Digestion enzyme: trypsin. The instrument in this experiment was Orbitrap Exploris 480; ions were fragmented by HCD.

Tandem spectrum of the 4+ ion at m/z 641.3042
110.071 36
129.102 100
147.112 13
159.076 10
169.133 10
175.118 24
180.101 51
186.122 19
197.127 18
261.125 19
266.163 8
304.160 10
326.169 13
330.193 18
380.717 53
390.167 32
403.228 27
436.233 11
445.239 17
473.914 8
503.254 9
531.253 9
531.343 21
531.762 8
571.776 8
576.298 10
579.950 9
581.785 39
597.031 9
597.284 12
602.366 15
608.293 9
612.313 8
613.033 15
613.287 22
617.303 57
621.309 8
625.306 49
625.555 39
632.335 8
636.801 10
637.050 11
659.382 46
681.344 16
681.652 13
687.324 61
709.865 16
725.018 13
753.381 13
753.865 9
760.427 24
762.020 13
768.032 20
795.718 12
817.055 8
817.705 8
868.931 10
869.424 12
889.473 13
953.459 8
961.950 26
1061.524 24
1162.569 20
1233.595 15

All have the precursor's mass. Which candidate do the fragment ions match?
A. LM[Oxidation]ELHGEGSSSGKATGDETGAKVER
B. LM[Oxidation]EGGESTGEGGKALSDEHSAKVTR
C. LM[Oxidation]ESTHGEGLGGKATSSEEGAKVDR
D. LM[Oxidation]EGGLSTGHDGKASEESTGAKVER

The answer is LM[Oxidation]ELHGEGSSSGKATGDETGAKVER, option A.

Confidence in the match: almost certain, 99%
Matched peaks: imm(H) (110.071) | int. TG (159.076) | y1 (175.118) | int. GK (186.122) | b2-CH4SO (197.127) | b2 (261.125) | y4++ (266.163) | y2 (304.160) | b3-CH4SO (326.169) | y6++ (330.193) | y7++ (380.717) | b3 (390.167) | y3 (403.228) | y8-H2O++ (436.233) | y8++ (445.239) | b4 (503.254) | y11++ (581.785) | y5 (602.366) | y12-H2O++ (608.293) | y24++++ (613.033) | y24++++ isotope (613.287) | y12++ (617.303) | prec-CH4SO++++ (625.306) | prec-CH4SO++++ isotope (625.555) | prec-H2O++++ (636.801) | prec-NH3++++ (637.050) | y6 (659.382) | y13++ (681.344) | y21+++ (687.324) | y14++ (709.865) | y22+++ (725.018) | y15++ (753.381) | y7 (760.427) | y23+++ (768.032) | y24+++ (817.055) | y18++ (868.931) | y8 (889.473) | y20++ (961.950) | y10 (1061.524) | y11 (1162.569) | y12 (1233.595)